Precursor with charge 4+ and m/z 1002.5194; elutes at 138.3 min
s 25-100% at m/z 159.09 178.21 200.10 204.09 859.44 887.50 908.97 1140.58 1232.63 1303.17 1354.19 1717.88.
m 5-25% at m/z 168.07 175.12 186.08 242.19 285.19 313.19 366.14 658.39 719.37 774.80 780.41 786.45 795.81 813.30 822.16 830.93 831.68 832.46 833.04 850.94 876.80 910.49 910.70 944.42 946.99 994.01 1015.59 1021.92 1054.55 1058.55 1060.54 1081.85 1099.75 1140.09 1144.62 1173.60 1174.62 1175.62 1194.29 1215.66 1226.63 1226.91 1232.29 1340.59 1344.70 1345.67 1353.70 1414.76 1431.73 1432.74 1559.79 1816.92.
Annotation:
175.12,y1
658.39,y5
786.45,y7
887.50,y8
1015.59,y9
1144.62,y10
1215.66,y11
1344.70,y12
1431.73,y13
1559.79,y15
780.41,y15++
830.93,y16++
1717.88,y17
859.44,y17++
1816.92,y18
908.97,y18++
1058.55,y20++
1140.09,y21++
1175.62,y22++
1303.17,y25++
1353.70,y26++
1194.29,y34+++
1232.29,y35+++
200.10,b3
313.19,b4
1173.60,b12
850.94,y17-NH3++
944.42,b10-NH3
994.01,b20-H2O++
285.19,a4
242.19,int(LK)
159.09,imm. W
1140.58,y21++ isotope
1232.63,y35+++ isotope
1432.74,y13 isotope
Call: AGALNSNDAFVLKTPSAAYLWVGTGASEAEKTGAQELLR [near certain]
Share of listed intensity explained: 63%
Cleavages seen: 22 of 38

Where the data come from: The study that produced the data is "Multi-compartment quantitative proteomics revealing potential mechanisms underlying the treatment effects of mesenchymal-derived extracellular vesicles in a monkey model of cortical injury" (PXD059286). The sample derives from Macaca mulatta. The sample: material: depleted plasma; health: cortical injury of primary motor cortex; time: 14 days after injury (before second infusion). The proteins had been digested by trypsin. Instrument = Orbitrap Fusion Lumos; fragmentation = HCD.